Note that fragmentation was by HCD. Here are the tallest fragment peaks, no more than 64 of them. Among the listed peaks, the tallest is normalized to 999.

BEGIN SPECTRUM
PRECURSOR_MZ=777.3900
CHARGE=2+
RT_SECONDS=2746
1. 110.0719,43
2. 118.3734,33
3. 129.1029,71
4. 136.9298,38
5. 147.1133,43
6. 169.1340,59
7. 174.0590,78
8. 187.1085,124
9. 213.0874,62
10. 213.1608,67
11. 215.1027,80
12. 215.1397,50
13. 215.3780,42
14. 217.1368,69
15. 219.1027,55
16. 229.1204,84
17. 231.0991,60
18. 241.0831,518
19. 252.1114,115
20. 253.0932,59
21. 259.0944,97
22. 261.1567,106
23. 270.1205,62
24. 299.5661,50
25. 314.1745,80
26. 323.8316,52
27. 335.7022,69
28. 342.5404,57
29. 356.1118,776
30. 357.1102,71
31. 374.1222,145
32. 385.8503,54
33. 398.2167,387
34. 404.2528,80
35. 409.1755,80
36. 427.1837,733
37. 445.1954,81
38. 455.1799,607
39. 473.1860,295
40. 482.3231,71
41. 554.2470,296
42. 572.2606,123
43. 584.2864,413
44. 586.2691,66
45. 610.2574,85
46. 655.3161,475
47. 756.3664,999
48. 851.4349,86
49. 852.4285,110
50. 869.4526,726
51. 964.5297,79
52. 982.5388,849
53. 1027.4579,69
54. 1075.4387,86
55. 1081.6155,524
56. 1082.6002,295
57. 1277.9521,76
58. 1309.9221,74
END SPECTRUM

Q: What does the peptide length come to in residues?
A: 14 residues in total.

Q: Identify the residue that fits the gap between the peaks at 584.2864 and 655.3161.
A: The gap comes to 71.0297. The residue that fits is alanine (A), residue mass 71.0371.

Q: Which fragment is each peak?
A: y1 +K 147.11, y2 +N 261.16, y3 +H 398.22, y5 +GE 584.29, y6 +A 655.32, y7 +T 756.37, y8 +L 869.45, y9 +L 982.54, y10 +V 1081.62, b2 +EE 259.09, b3 +D 374.12, b4 +V 473.19, b5 +V 572.26, y1-18 129.10, y8-18 851.43, y8-17 852.43, y9-18 964.53, b2-18 241.08, b3-18 356.11, b4-18 455.18, b5-18 554.25, a2 231.10, a4 445.20, internal DV-28 187.11, internal VL 213.16, internal DV 215.10, internal LT 215.14, internal HN 252.11, internal DVV 314.17, Imm-H 110.07

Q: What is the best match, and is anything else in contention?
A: EEDVVLLTAGEHNK
Estimated confidence: 90%
Runners-up: none in contention

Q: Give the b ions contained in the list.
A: b2, b3, b4 and b5.

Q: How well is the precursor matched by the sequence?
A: theoretical_mz=777.3939; error=-5.1 ppm.

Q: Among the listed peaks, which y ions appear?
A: y1, y2, y3, y5, y6, y7, y8, y9 and y10.

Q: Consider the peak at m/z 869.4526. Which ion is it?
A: The identity of the m/z 869.4526 peak is y8: the last 8 residues (LTAGEHNK), charge 1+.